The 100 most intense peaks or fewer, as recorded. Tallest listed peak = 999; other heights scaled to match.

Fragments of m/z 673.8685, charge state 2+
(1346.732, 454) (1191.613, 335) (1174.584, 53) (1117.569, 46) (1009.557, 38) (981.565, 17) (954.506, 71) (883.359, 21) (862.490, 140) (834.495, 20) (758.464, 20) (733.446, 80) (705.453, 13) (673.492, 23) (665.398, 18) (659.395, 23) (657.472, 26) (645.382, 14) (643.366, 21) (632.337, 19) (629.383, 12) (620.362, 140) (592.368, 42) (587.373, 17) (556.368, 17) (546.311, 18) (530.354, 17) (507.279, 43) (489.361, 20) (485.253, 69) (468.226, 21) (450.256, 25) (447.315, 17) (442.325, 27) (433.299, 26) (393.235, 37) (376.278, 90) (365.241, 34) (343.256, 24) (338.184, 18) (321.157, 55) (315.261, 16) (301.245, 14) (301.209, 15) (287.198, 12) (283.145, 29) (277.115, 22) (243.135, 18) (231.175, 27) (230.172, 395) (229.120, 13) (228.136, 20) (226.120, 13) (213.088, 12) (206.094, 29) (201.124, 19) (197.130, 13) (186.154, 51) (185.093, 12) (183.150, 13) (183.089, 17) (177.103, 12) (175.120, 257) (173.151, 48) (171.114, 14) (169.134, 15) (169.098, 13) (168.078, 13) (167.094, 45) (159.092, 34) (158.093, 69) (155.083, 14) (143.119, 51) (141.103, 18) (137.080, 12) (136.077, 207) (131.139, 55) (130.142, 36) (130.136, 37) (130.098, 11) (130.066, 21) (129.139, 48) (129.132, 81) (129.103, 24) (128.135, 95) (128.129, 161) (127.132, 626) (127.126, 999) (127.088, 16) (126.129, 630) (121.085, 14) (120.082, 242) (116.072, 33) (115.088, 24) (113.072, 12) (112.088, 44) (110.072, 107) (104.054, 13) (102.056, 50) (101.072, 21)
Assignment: (+229.16)-YGGLIEFYR (prob. 0.99)
Modified residues: a TMT 6/10/11-plex tag on the N-terminus
Elemental formula: C62[13C]4H96N13[15N]O16
Mass error: -0.7 ppm
Explained intensity: 75%
Backbone bonds with an ion: 8 of 8
Measured neutral mass: 1345.722 Da
Order taken from the database: none
Annotation: 127.126: reporter, 126.129: reporter, 127.132: reporter, 1346.732: p, 230.172: intact tag, 175.120: y1, 120.082: imm(F), 136.077: imm(Y), 128.129: reporter, 620.362: b4, 862.490: b6, 128.135: reporter, 129.132: reporter, 733.446: b5, 954.506: y8, 485.253: y3, 158.093: y1-NH3, 321.157: y2-NH3, 131.139: reporter, 102.056: imm(E), 129.139: reporter, 112.088: imm(R-NH3), 507.279: b3, 592.368: a4, 1009.557: b7, 130.136: reporter, 393.235: b1, 130.142: reporter, 365.241: a1, 231.175: intact tag isotope, 450.256: b2, 468.226: y3-NH3, 228.136: int. GGL, 834.495: a6, 338.184: y2, 981.565: a7, 121.085: imm(F) isotope, 705.453: a5, 137.080: imm(Y) isotope

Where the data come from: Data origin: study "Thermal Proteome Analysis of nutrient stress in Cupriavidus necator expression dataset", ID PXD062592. The sample comes from Cupriavidus necator H16. Recorded for this sample: strain: H16; material: cells. Digestion of the proteins employed trypsin. Instrument of acquisition: Q Exactive. Processing: isotope clusters collapsed and converted to charge 1; other peaks left as measured.